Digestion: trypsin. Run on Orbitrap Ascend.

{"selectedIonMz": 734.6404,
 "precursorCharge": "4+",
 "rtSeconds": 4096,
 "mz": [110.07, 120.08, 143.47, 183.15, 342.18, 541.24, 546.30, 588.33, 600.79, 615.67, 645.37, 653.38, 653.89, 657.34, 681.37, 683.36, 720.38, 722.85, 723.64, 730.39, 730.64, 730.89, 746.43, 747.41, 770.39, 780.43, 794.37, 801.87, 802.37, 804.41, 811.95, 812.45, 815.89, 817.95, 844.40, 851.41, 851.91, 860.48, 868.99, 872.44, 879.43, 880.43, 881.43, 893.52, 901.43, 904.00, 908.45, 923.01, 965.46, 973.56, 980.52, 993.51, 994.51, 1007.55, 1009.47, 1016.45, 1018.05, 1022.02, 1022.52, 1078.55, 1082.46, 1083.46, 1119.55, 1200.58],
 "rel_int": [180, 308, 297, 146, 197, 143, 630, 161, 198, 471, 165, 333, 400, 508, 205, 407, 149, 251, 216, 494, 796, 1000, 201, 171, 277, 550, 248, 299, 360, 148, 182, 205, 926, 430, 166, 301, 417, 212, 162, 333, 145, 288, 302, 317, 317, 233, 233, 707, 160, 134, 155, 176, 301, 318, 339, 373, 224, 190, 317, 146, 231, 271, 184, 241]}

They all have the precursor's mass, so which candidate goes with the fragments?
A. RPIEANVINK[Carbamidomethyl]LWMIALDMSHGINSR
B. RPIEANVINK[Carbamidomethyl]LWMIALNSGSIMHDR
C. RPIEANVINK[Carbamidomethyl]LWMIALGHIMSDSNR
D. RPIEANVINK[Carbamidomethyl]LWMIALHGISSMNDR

It's A: RPIEANVINK[Carbamidomethyl]LWMIALDMSHGINSR.

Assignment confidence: fairly high
What each peak is: [(110.07, "H immonium"), (342.18, "y6++"), (546.30, "y5"), (588.33, "b10-NH3++"), (600.79, "y11++"), (653.38, "b11++"), (653.89, "b11++ 13C"), (657.34, "y12++"), (681.37, "b6"), (683.36, "y6"), (722.85, "y13++"), (730.39, "parent-NH3++++"), (730.64, "parent-NH3++++ 13C"), (730.89, "parent-NH3++++ 13C2"), (746.43, "b12++"), (770.39, "y7"), (780.43, "b7"), (811.95, "b13++"), (812.45, "b13++ 13C"), (815.89, "y14++"), (872.44, "y15++"), (893.52, "b8"), (901.43, "y8"), (904.00, "b15++"), (1007.55, "b9"), (1016.45, "y9"), (1018.05, "b17++"), (1022.02, "y17++"), (1022.52, "y17++ 13C"), (1078.55, "y18++"), (1200.58, "y11")]